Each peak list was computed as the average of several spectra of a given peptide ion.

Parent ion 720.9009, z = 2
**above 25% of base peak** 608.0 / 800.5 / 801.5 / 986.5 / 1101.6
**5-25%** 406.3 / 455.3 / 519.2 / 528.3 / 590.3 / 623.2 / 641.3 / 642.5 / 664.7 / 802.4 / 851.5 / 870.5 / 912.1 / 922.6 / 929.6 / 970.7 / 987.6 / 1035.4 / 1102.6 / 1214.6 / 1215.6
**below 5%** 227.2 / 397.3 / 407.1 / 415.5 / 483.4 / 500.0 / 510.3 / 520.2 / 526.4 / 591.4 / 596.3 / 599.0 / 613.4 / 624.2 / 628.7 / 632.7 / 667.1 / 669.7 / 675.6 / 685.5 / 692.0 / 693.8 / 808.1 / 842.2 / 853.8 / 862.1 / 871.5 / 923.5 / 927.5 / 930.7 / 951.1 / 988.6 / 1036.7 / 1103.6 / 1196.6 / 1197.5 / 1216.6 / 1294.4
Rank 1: LLLDGEPLALSGDK
Certainty: high, 99%
Mods: none; Molecular formula: C64H109N15O22; Theoretical neutral mass: 1439.7872 Da; Backbone bonds with an ion: 8 of 13; From protein: Uncharacterized protein YpfG (ypfG, P76559); Location: 89-102
Ion assignments: 800.5: y8, 608.0: y12²⁺, 986.5: y10, 801.5: y8 13C, 1101.6: y11, 1214.6: y12, 641.3: b6, 1215.6: y12 13C, 1102.6: y11 13C, 987.6: y10 13C, 406.3: y4, 590.3: y6, 519.2: y5, 929.6: y9, 455.3: b4, 851.5: b8, 922.6: b9, 613.4: a6, 930.7: y9 13C, 1196.6: y12-H2O, 227.2: b2, 591.4: y6 13C, 923.5: b9 13C, 520.2: y5 13C, 407.1: y4 13C, 1197.5: y12-H2O 13C

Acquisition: Material from Escherichia coli was analysed. Precursors were fragmented using CID. Low-resolution MS/MS; allow 0.5 m/z on fragment masses.